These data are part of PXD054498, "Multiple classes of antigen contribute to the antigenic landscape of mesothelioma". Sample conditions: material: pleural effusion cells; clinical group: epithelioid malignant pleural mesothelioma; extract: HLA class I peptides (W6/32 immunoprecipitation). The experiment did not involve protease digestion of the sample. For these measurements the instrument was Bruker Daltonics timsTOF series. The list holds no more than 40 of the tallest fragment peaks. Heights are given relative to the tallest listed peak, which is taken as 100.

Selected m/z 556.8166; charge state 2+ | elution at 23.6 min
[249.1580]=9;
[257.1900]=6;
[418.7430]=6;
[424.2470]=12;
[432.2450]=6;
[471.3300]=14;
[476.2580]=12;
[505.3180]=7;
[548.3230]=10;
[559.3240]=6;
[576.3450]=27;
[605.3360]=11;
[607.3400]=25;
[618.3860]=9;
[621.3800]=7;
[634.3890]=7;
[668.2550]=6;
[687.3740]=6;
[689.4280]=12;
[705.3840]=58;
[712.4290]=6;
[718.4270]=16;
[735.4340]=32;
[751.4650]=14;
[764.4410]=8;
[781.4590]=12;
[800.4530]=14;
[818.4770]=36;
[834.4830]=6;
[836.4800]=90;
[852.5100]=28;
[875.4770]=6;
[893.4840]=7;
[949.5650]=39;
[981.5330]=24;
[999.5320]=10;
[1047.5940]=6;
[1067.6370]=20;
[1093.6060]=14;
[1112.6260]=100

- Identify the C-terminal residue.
  Leucine or isoleucine, L/I.

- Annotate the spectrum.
  y5 607.34; y6 735.43; y7 836.48; y7^2+ 418.74; y8 949.57; b5 634.39; b6 781.46; b8 981.53; y7-H2O 818.48; b7-H2O 834.48; a2 249.16; parent 1112.63; int(LTKK) 471.33

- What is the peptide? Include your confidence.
  YLTKKFAEL, probability 99%

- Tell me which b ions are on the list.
  b5, b6 and b8.